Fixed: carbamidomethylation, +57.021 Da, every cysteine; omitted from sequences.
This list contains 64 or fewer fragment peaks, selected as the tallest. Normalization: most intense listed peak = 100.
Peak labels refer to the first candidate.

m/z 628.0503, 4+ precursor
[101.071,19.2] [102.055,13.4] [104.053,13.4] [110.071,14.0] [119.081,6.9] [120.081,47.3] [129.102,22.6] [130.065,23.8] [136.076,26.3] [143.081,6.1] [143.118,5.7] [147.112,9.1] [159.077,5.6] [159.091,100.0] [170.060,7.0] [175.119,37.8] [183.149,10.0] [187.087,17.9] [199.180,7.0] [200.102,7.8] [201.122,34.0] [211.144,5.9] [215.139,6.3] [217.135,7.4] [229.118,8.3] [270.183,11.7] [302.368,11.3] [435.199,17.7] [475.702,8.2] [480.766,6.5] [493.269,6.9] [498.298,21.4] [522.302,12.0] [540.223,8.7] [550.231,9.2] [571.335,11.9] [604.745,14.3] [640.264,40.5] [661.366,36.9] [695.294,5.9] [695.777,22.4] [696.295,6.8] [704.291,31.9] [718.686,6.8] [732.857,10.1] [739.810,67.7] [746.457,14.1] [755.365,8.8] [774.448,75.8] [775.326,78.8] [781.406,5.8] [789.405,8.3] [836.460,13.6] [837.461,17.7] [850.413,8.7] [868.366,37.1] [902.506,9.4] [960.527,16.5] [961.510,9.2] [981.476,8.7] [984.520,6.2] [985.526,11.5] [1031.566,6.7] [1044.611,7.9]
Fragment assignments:
y1 +R	175.119
y3 +ME	435.199
y4 +D	550.231
y7 2+ +ERD	475.702
y8 2+ +E	540.223
y9 2+ +E	604.745
y10 2+ +A	640.264
y11 2+ +Q	704.291
y12 2+ +A	739.810
y13 2+ +A	775.326
y14 2+ +W	868.366
b4	498.298
b5 +Y	661.366
b6 +L	774.448
b7 +W	960.527
b7 2+	480.766
b8 +A	1031.566
y11-H2O 2+	695.294
y11-NH3 2+	695.777
a6	746.457
int(AA)	143.081
int(AQ)	200.102
int(LD-CO)	201.122
int(LD)	229.118
immonium Q	101.071
immonium E	102.055
immonium M	104.053
immonium Y	136.076
immonium W	159.091
Candidate: LRLDYLWAAQAEEERDDMER (prob. 0.99)
Formula: C107H165N31O37S | Calculated monoisotopic mass: 2508.1703 Da | Intensity explained: 67% | Backbone bonds with an ion: 13 of 19 | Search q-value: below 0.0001 | Measured neutral mass: 2508.172 Da

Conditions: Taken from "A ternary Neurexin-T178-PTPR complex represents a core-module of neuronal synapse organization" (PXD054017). The study covers Mus musculus and Rattus norvegicus. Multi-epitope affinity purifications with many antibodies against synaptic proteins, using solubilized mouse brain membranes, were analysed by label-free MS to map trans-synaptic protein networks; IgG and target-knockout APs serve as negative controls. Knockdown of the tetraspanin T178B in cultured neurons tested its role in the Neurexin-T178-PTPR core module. The protein sample was treated with trypsin for digestion. Fragmentation used: HCD.